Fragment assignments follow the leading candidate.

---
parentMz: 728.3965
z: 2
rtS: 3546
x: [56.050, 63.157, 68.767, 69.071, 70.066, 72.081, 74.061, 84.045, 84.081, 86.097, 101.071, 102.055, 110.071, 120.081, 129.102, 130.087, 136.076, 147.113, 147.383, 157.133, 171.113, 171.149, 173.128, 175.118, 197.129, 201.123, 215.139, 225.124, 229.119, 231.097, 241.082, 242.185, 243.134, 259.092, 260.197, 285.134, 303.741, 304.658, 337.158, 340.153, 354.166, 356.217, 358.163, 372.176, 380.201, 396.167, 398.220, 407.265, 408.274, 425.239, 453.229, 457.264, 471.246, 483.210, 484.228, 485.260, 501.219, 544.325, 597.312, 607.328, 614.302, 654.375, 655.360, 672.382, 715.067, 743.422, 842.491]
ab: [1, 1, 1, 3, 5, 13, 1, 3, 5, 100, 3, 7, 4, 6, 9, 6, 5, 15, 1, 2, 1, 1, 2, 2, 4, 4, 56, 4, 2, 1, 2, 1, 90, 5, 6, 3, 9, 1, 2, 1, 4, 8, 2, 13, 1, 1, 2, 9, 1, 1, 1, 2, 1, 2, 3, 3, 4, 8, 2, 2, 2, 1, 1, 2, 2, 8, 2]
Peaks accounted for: y1 +K (147.113), y2 +L (260.197), y3 +F (407.265), y4 +H (544.325), y5 +Q (672.382), y6 +A (743.422), y7 +V (842.491), y10 2+ +LEE (607.328), b2 +IE (243.134), b3 +L (356.217), b4 +E (485.260), b5 +E (614.302), y1-H2O (129.102), y1-NH3 (130.087), y2-H2O (242.185), y5-NH3 (655.360), b2-H2O (225.124), a2 (215.139), a4 (457.264), int VA (171.113), int EV-CO (201.123), int EV (229.119), int EE-CO (231.097), int EE-H2O (241.082), int EE (259.092), int HF (285.134), int ELE-H2O (354.166), int EEV (358.163), int ELE (372.176), int HFL (398.220), int LEEV (471.246), int AQHF (484.228), int ELEE (501.219), V immonium (72.081), E-H2O immonium (84.045), K-NH3 immonium (84.081), L/I immonium (86.097), Q immonium (101.071), E immonium (102.055), H immonium (110.071), F immonium (120.081)
Sequence: IELEEVAQHFLK
Confidence: confident
PTMs: none
Molecular formula: C67H106N16O20
Intensity explained: 88%
Bonds covered: 10 of 11
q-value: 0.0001

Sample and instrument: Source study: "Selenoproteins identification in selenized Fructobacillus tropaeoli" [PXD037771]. The sample was obtained from Fructobacillus tropaeoli. The sample: strain: CRL 2034; material: cell-free extract; medium: MRSf; time: 24 h growth; extract: size-exclusion chromatography selenium peak fraction, trypsin digest. Proteolytic enzyme: trypsin. Run on Q Exactive HF, fragmented with HCD.